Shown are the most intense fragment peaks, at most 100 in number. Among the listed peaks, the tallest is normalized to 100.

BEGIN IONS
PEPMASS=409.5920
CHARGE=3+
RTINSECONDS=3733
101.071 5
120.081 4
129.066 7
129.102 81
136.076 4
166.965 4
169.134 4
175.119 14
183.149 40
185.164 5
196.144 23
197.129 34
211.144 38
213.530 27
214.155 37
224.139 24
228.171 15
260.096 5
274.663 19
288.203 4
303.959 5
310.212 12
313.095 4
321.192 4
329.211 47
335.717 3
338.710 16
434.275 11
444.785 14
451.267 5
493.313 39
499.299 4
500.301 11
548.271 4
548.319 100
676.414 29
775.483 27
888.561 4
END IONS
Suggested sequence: QLPLVKPYLR
Estimated probability: 99%
Alternatives: none close
Modified residues: none; Precursor error: -0.4 ppm; Explained intensity: 69%; Bonds covered: 8 of 9; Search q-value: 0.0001; Neutral mass: 1225.754 Da; Order not fixed by the main ion series: Q1-L2
Explained peaks: 101.07 = a1+; 136.08 = imm. Y; 175.12 = y1+; 183.15 = LP-CO internal; 211.14 = LP internal; 214.16 = a2+; 224.14 = b2-H2O+; 228.17 = VK internal; 274.66 = y4++; 288.20 = y2+; 310.21 = PLV internal; 321.19 = b3-H2O+; 329.21 = y8+++; 338.71 = y5++; 434.28 = b4-H2O+; 444.79 = y7++; 451.27 = y3+; 493.31 = y8++; 548.32 = y4+; 676.41 = y5+; 775.48 = y6+; 888.56 = y7+

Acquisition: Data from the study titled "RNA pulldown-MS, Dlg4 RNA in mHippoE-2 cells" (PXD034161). Organism of origin: Mus musculus. Conditions of this sample: strain: mHippoE-2; material: hippocampal cell line lysate; extract: RNA pulldown, streptavidin-agarose, biotin elution. The enzyme used for digestion was trypsin. The spectra were recorded on Q Exactive HF.